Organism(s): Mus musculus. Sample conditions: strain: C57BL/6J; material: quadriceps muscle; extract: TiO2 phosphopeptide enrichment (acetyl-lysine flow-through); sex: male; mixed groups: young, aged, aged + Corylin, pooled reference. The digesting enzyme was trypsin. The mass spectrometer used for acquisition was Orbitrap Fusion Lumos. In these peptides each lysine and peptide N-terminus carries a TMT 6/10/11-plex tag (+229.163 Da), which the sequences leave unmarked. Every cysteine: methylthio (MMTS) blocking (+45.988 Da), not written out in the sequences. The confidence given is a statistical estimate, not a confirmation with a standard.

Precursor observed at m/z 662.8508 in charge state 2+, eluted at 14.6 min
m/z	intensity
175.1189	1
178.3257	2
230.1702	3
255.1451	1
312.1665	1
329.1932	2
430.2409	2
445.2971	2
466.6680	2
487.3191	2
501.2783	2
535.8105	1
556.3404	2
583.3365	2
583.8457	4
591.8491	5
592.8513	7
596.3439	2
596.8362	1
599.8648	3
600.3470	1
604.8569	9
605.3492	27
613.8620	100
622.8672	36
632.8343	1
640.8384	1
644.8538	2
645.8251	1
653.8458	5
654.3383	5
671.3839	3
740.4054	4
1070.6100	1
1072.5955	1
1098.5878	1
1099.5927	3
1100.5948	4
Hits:
1. TRS(ph)AVATGPR	0.98
Precursor error: +0.6 ppm | Share of listed intensity explained: 53% | Bond coverage: 7 of 9 | From protein: Centromere protein V (Cenpv, Q9CXS4) | Species: Mus musculus
Fragment matches: 613.8620 -> prec-H3PO4++; 653.8458 -> prec-H2O++; 654.3383 -> prec-NH3++; 740.4054 -> y8-H3PO4; 230.1702 -> intact tag; 671.3839 -> y7; 501.2783 -> y5; 487.3191 -> b2; 556.3404 -> b3-H3PO4; 329.1932 -> y3; 430.2409 -> y4; 175.1189 -> y1; 255.1451 -> y2-NH3; 312.1665 -> y3-NH3; 600.3470 -> y6